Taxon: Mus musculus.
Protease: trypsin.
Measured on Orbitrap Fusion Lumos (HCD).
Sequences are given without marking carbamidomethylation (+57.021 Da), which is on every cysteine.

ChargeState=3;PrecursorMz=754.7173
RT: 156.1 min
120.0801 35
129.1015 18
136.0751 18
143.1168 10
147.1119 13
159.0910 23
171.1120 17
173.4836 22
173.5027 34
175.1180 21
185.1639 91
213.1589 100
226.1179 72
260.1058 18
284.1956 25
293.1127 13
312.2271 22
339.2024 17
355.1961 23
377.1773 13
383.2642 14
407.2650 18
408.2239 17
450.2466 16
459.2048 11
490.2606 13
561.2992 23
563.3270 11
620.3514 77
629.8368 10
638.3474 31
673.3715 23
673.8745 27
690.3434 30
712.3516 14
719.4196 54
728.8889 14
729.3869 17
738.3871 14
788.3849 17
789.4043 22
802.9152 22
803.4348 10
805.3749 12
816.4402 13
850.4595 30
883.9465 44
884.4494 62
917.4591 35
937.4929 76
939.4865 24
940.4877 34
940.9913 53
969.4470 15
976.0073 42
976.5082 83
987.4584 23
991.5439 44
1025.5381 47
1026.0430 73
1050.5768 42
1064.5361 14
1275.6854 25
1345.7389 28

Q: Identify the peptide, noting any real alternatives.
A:
* MQAQATVEGAPQLSMVGLFQR (confidence 0.99)

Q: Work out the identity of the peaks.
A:
m/z 120.08: imm. F
m/z 175.12: y1
m/z 226.12: internal GAP
m/z 260.11: b2
m/z 339.20: internal PQL
m/z 450.25: y3
m/z 459.20: b4
m/z 563.33: y4
m/z 620.35: y5
m/z 629.84: y11-NH3^2
m/z 638.35: y11^2
m/z 712.35: b7-H2O
m/z 719.42: y6
m/z 816.44: y15^2
m/z 850.46: y7
m/z 937.49: y8
m/z 969.45: b10-H2O
m/z 987.46: b10
m/z 1050.58: y9
m/z 1275.69: y11
Further peaks fit a co-eluting peptide: VLVALYEEPEKPTSALDFLK, 3+, precursor 754.75. Ions: y1 147.11, b2 213.16, b3 312.23, b4 383.26, y3 407.27, y9 991.54, y12 1345.74